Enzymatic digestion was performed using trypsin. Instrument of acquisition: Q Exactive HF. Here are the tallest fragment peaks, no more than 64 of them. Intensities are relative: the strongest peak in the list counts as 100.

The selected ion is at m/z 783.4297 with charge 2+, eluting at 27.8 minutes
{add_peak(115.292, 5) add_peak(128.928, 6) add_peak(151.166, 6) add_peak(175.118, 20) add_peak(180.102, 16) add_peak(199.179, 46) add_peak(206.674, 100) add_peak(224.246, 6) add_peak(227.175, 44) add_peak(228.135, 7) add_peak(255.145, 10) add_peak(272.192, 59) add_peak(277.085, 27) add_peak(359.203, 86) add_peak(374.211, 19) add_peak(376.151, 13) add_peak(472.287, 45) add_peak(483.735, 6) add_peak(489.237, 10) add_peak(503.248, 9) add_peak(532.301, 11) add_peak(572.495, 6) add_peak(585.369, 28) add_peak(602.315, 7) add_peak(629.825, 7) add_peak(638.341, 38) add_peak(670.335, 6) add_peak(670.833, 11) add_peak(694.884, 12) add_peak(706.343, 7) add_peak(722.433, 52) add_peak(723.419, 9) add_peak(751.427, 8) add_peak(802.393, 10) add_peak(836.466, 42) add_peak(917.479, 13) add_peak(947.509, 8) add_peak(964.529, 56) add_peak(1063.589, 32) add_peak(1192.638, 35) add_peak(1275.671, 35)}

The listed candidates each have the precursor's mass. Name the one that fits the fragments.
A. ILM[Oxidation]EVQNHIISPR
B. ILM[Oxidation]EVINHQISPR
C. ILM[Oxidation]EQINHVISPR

A
Ion types: b and y; matched: 15 for A, 12 for B and 10 for C.

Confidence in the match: 99%
Fragment assignments: y1 = 175.118, y3 = 359.203, y4 = 472.287, y5 = 585.369, y6 = 722.433, y7 = 836.466, y8 = 964.529, y9 = 1063.589, y9++ = 532.301, y10 = 1192.638, y11++ = 670.335, b2 = 227.175, b3 = 374.211, b4 = 503.248, b5 = 602.315, y2-NH3 = 255.145, y8-NH3 = 947.509, y11-CH4SO = 1275.671, y11-CH4SO++ = 638.341, b8-CH4SO = 917.479, a2 = 199.179, prec-CH4SO++ = 751.427, int VQ = 228.135, int M[Oxidation]E = 277.085, int M[Oxidation]EV = 376.151, int LM[Oxidation]EV = 489.237